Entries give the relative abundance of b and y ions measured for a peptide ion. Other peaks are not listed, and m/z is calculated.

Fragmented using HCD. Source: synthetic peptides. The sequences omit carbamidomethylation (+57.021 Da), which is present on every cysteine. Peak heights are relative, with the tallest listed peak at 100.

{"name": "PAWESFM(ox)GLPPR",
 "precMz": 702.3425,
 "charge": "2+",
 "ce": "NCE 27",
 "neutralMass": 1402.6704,
 "peak_mz": [169.097,175.119,272.172,355.176,369.224,482.309,484.219,539.330,571.251,618.298,686.365,718.320,833.434,865.355,920.466,922.376,1035.460,1049.508,1132.513,1235.588,1306.625],
 "y": [21,4,6,13,100,3,18,11,5,9,8,3,12,2,32,4,21,22,1,21,7],
 "ann": ["b2","y1","y2","b3","y3","y4","b4","y5","b5","y10²⁺","y6","b6","y7","b7","y8","b8","b9","y9","b10","y10","y11"]}

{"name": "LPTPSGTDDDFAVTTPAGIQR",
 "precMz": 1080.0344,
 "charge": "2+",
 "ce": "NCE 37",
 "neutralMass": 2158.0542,
 "peak_mz": [175.119,211.144,303.178,312.192,473.283,641.373,742.421,843.468,942.537,1013.574,1160.642,1275.669,1390.696,1505.723,1663.792,1750.824,1847.877],
 "y": [39,50,13,11,14,100,34,84,57,67,61,34,32,20,16,11,16],
 "ann": ["y1","b2","y2","b3","y4","y6","y7","y8","y9","y10","y11","y12","y13","y14","y16","y17","y18"]}

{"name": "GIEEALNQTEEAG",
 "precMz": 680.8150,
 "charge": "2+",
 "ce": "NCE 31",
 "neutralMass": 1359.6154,
 "peak_mz": [147.076,171.113,276.119,300.155,405.162,429.198,500.235,506.209,613.319,634.268,727.362,748.311,855.421,956.468,1085.511,1214.554],
 "y": [82,57,18,37,7,23,100,13,41,8,12,12,13,9,14,7],
 "ann": ["y2","b2","y3","b3","y4","b4","b5","y5","b6","y6","b7","y7","b8","b9","b10","b11"]}

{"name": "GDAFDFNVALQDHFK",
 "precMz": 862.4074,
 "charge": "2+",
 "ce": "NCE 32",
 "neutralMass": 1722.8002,
 "peak_mz": [147.113,173.056,244.093,294.181,391.161,431.240,506.188,536.283,546.267,609.817,653.257,667.330,674.326,740.865,767.299,776.383,787.410,858.447,866.368,937.405,957.515,1071.558,1218.627,1333.654,1430.634,1480.722,1577.702],
 "y": [11,9,50,17,8,41,15,2,25,3,6,3,26,5,5,3,43,100,7,2,40,49,35,38,1,6,1],
 "ann": ["y1","b2","b3","y2","b4","y3","b5","y9²⁺","y4","y10²⁺","b6","y11²⁺","y5","y12²⁺","b7","y13²⁺","y6","y7","b8","b9","y8","y9","y10","y11","b13","y12","b14"]}

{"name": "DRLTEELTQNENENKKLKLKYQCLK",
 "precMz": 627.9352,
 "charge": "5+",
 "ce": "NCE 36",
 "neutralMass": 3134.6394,
 "peak_mz": [147.113,260.197,272.135,308.158,372.680,385.219,420.228,429.222,476.768,479.746,486.267,521.985,540.815,548.286,597.357,603.013,615.310,646.028,661.405,684.042,711.349,725.452,726.728,728.713,744.352,760.411,782.474,839.444,846.995,857.436,904.017,952.528,958.484,968.538,1025.559,1080.623,1089.589,1193.708],
 "y": [25,8,10,4,5,8,22,2,4,13,21,3,10,8,8,6,50,5,10,15,23,2,4,2,100,10,5,16,4,23,8,12,3,5,12,4,1,2],
 "ann": ["y1","y2","b2","b5²⁺","b6²⁺","b3","y3","b7²⁺","y7²⁺","b8²⁺","b4","y12³⁺","y8²⁺","y4","y9²⁺","y14³⁺","b5","y15³⁺","y10²⁺","y16³⁺","y5","y11²⁺","y17³⁺","b18³⁺","b6","y18³⁺","y12²⁺","y6","y13²⁺","b7","y14²⁺","y7","b8","y15²⁺","y16²⁺","y8","y17²⁺","y9"]}

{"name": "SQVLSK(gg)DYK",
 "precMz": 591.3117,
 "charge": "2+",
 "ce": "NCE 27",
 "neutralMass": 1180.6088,
 "peak_mz": [147.113,216.098,310.176,315.166,425.203,428.250,434.232,483.766,515.282,547.796,667.341,754.373,757.420,867.457,872.447,966.525,1035.510],
 "y": [5,100,17,42,5,7,1,5,2,3,10,62,1,89,7,94,2],
 "ann": ["y1","b2","y2","b3","y3","b4","y6²⁺","y7²⁺","b5","y8²⁺","y4","y5","b6","y6","b7","y7","b8"]}

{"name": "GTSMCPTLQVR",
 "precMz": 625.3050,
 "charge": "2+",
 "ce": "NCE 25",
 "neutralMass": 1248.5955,
 "peak_mz": [159.076,175.119,246.108,274.187,357.219,377.149,402.246,437.234,502.754,515.330,537.180,546.270,596.794,713.430,873.461,1004.502,1075.491,1091.534],
 "y": [3,4,4,4,3,5,7,20,5,3,8,6,5,100,43,6,1,5],
 "ann": ["b2","y1","b3","y2","y6²⁺","b4","y3","y7²⁺","y8²⁺","y4","b5","y9²⁺","y10²⁺","y6","y7","y8","b10","y9"]}

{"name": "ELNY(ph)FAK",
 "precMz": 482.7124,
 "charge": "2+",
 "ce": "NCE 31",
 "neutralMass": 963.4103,
 "peak_mz": [147.113,218.150,243.134,361.649,365.218,418.191,608.248,722.291,835.375],
 "y": [35,35,6,7,46,5,47,100,6],
 "ann": ["y1","y2","b2","y5²⁺","y3","y6²⁺","y4","y5","y6"]}

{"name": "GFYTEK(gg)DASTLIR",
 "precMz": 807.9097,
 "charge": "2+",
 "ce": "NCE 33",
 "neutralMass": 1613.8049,
 "peak_mz": [175.119,205.097,288.203,368.160,401.287,469.208,502.335,509.288,573.809,589.367,598.251,624.333,660.404,705.865,775.431,779.399,840.389,955.416,1017.569,1026.453,1146.611,1247.659,1327.616,1410.722],
 "y": [25,17,12,18,11,13,16,16,6,32,4,24,57,17,100,6,4,2,72,2,47,58,1,11],
 "ann": ["y1","b2","y2","b3","y3","b4","y4","y8²⁺","y9²⁺","y5","b5","y10²⁺","y6","y11²⁺","y7","y12²⁺","b6","b7","y8","b8","y9","y10","b11","y11"]}

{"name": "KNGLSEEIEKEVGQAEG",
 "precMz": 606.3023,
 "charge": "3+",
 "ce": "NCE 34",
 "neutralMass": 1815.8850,
 "peak_mz": [205.082,243.145,276.119,300.167,379.688,413.251,500.283,629.325,678.854,707.365,758.368,759.370,771.394,806.912,871.452,946.448,1000.495,1128.589],
 "y": [31,15,26,5,8,21,28,85,38,44,100,31,36,8,59,8,64,13],
 "ann": ["y2","b2","y3","b3","b7²⁺","b4","b5","b6","b12²⁺","b13²⁺","b7","y14²⁺","b14²⁺","b15²⁺","b8","y9","b9","b10"]}

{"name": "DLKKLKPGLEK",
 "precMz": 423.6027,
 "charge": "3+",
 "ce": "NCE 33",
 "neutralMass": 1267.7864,
 "peak_mz": [147.113,229.118,272.160,276.155,336.208,357.213,363.747,389.239,392.750,412.274,446.261,456.797,485.308,497.326,520.845,543.314,561.848,577.387,598.392,671.409,726.487,784.493,912.588],
 "y": [79,10,85,14,2,4,23,7,3,10,28,35,7,8,50,100,9,4,22,10,3,14,6],
 "ann": ["y1","b2","y5²⁺","y2","y6²⁺","b3","b6²⁺","y3","y7²⁺","b7²⁺","y4","y8²⁺","b4","b9²⁺","y9²⁺","y5","b10²⁺","y10²⁺","b5","y6","b6","y7","y8"]}

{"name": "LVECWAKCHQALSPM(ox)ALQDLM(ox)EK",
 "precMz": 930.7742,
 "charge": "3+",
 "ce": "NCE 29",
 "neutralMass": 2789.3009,
 "peak_mz": [147.113,213.160,276.155,342.202,423.191,502.233,536.275,592.771,604.289,651.302,656.800,688.312,692.318,739.865,748.860,759.349,779.360,792.377,887.444,892.444,963.482,1052.005,1128.024,1184.534,1207.570,1258.084,1289.582,1294.602,1407.686,1478.723,1496.714,1583.746],
 "y": [14,52,14,19,19,10,19,10,100,19,81,10,90,10,52,19,24,62,10,29,29,14,14,29,90,14,19,48,14,19,14,14],
 "ann": ["y1","b2","y2","b3","y3","b4","y4","b9²⁺","y10²⁺","y5","b10²⁺","b5","b11²⁺","y13²⁺","b12²⁺","b6","y6","b13²⁺","b7","y7","y8","y18²⁺","b19²⁺","b9","y10","b21²⁺","y21²⁺","y11","y12","y13","b12","b13"]}

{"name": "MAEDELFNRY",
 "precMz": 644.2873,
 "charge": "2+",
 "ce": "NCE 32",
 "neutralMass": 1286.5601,
 "peak_mz": [182.081,203.085,332.127,338.182,447.154,452.225,576.197,599.294,689.281,712.378,841.420,956.447,1085.490,1156.527],
 "y": [3,71,18,11,15,38,6,100,2,68,56,82,76,45],
 "ann": ["y1","b2","b3","y2","b4","y3","b5","y4","b6","y5","y6","y7","y8","y9"]}

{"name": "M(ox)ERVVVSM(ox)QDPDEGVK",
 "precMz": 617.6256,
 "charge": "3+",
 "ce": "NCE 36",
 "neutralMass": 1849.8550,
 "peak_mz": [147.113,246.181,266.631,303.203,316.165,322.666,365.699,409.215,432.245,433.186,532.255,547.272,631.323,644.325,730.392,759.352,817.424,887.411,964.459,1034.446,1121.478],
 "y": [14,4,2,18,7,8,4,3,27,5,18,9,56,100,46,19,16,10,6,1,3],
 "ann": ["y1","y2","b4²⁺","y3","b5²⁺","y6²⁺","b6²⁺","b7²⁺","y4","b3","b4","y5","b5","y6","b6","y7","b7","y8","b8","y9","y10"]}